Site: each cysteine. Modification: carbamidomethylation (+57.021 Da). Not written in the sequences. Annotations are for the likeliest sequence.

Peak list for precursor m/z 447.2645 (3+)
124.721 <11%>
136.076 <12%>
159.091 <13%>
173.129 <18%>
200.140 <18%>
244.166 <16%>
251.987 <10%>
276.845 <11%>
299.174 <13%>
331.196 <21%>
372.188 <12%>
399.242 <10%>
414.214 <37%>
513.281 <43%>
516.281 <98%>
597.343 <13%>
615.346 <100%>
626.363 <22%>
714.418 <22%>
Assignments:
244.166  y2 +PK
331.196  y3 +S
516.281  y5 +GQ
615.346  y6 +V
714.418  y7 +V
414.214  b3 +NLW
513.281  b4 +V
626.363  b5 +L
597.343  y6-H2O
299.174  y6-H2O(2+)
200.140  a2
372.188  internal VGQS
399.242  internal LWV
159.091  Imm-W
Proposed sequence: NLWVLVVGQSPK (confidence 99%)
Chemical formula: C63H102N16O16
Calculated monoisotopic mass: 1338.7660 Da
Precursor error: +4.2 ppm
Explained intensity: 87%
Cleavages seen: 7 of 11
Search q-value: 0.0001
Source protein: Carboxypeptidase M (Cpm, A6IGT0)

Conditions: The sample originates from Rattus norvegicus. Digestion was done with trypsin. Fragment spectra were generated by HCD and measured on Orbitrap Exploris 480.